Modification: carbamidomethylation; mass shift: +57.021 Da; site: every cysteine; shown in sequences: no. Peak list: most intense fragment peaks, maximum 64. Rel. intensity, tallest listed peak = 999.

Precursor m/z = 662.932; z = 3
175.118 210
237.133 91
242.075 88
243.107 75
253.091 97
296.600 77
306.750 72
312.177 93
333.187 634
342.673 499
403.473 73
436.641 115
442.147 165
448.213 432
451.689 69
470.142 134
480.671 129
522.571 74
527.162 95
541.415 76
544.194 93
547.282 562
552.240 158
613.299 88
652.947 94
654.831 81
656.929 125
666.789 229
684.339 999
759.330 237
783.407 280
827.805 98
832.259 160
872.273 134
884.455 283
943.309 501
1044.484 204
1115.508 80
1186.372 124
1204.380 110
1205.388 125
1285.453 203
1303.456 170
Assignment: GCDHGQCGACTVHVN[Deamidated]GTR
Match confidence: confident, 99%
Calculated monoisotopic mass: 1985.7891 Da
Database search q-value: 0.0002
Protein: (2Fe-2S)-binding domain protein (Fjoh_4202, A5FC66)
Location: 123-140
Protein's organism: Flavobacterium johnsoniae
Measured neutral mass: 1985.774 Da
Peak identities:
175.118	y1
333.187	y3
448.213	y4
547.282	y5
684.339	y6
342.673	y6++
783.407	y7
884.455	y8
1044.484	y9
666.789	y12++
759.330	y14++
552.240	y15+++
470.142	b4
527.162	b5
872.273	b8
436.641	b8++
943.309	b9
1204.380	b11
1303.456	b12
827.805	b15++
1186.372	b11-H2O
1285.453	b12-H2O
442.147	a4
656.929	parent-H2O+++
237.133	int(VH)
253.091	int(DH)
1205.388	b11 isotope

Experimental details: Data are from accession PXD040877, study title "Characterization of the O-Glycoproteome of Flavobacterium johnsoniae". Species of origin: Flavobacterium johnsoniae UW101. Sample details: strain: UW101; material: soluble fraction; extract: SDS-PAGE gel bands, trypsin digest. Digestion enzyme: trypsin. Note that the instrument was Orbitrap Fusion Lumos.